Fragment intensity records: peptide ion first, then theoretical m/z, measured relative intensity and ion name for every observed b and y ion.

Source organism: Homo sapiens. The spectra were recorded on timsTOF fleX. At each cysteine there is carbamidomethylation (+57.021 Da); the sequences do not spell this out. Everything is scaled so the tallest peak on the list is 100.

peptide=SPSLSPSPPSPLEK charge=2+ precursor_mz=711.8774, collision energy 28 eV
272.12: 66 = b3
385.21: 67 = b4
472.24: 44 = b5
486.29: 100 = y4
569.29: 30 = b6
656.32: 73 = b7
767.43: 62 = y7
854.46: 49 = y8
937.46: 19 = b10
951.51: 55 = y9
1038.55: 55 = y10
1238.66: 42 = y12
1276.64: 41 = b13

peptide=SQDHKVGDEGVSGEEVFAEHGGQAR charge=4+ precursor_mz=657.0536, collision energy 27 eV
216.10: 68 = b2
331.12: 48 = b3
434.20: 48 = b8++
468.18: 44 = b4
488.26: 62 = y5
527.23: 40 = b10++
596.28: 31 = b5
600.79: 45 = y11++
625.32: 47 = y6
648.79: 32 = b13++
693.82: 60 = y13++
695.35: 21 = b6
713.32: 35 = b14++
737.34: 67 = y14++
752.37: 40 = b7
754.36: 32 = y7
786.87: 43 = y15++
815.38: 42 = y16++
825.40: 49 = y8
827.37: 53 = b16++
965.93: 100 = y19++
972.46: 25 = y9
1079.51: 38 = y21++
1126.50: 6 = b22++
1152.53: 49 = b11

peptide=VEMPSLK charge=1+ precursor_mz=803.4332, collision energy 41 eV
260.20: 28 = y2
347.23: 75 = y3
444.28: 75 = y4
457.21: 65 = b4
575.32: 100 = y5
657.33: 41 = b6
704.36: 96 = y6

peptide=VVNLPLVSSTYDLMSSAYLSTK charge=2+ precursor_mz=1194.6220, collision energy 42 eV
426.27: 63 = b4
448.28: 51 = y4
523.32: 31 = b5
611.34: 32 = y5
636.41: 69 = b6
682.38: 45 = y6
735.48: 64 = b7
769.41: 36 = y7
822.51: 69 = b8
856.44: 45 = y8
909.54: 100 = b9
987.48: 28 = y9
1401.76: 38 = b13

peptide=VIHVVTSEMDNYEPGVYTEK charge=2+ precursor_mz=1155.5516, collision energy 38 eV
377.20: 100 = y3
449.29: 98 = b4
540.27: 48 = y4
548.36: 21 = b5
649.40: 49 = b6
793.41: 64 = y7
1517.69: 37 = b13

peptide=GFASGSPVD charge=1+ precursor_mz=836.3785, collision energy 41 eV
330.17: 41 = y3
417.20: 51 = y4
420.19: 38 = b5
474.22: 46 = y5
507.22: 100 = b6
561.25: 39 = y6
604.27: 30 = b7
632.29: 5 = y7
703.34: 58 = b8

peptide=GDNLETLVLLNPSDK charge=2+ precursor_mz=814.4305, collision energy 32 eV
287.10: 11 = b3
349.17: 24 = y3
400.18: 37 = b4
446.22: 23 = y4
529.23: 35 = b5
560.27: 100 = y5
630.27: 6 = b6
673.35: 25 = y6
743.36: 20 = b7
786.44: 20 = y7
842.43: 24 = b8
885.50: 19 = y8
955.51: 18 = b9
998.59: 13 = y9
1068.59: 9 = b10
1099.64: 5 = y10
1182.64: 7 = b11
1228.68: 23 = y11
1481.75: 9 = b14

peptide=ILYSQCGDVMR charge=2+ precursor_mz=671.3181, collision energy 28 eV
227.18: 23 = b2
306.16: 13 = y2
390.24: 28 = b3
405.23: 15 = y3
477.27: 13 = b4
520.25: 11 = y4
577.28: 43 = y5
605.33: 20 = b5
737.31: 86 = y6
765.36: 16 = b6
822.38: 11 = b7
865.37: 45 = y7
937.41: 12 = b8
952.40: 100 = y8
1036.48: 14 = b9
1115.46: 87 = y9
1167.52: 8 = b10
1228.54: 15 = y10

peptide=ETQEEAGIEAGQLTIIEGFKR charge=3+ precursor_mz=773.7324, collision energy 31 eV
359.16: 100 = b3
375.22: 54 = y6++
507.30: 34 = y4
538.83: 46 = y9++
602.86: 35 = y10++
617.24: 31 = b5
666.89: 27 = y12++
688.28: 40 = b6
731.41: 27 = y13++
745.30: 24 = b7
749.43: 56 = y6
816.46: 34 = y15++
851.98: 36 = y16++
858.38: 12 = b8
916.50: 54 = y17++
981.02: 45 = y18++
1045.05: 57 = y19++
1058.46: 20 = b10
1076.65: 6 = y9
1261.73: 43 = y11

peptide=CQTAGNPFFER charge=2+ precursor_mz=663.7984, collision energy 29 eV
289.10: 80 = b2
390.14: 11 = b3
695.35: 71 = y5
866.42: 61 = y7
937.45: 100 = y8
1038.50: 37 = y9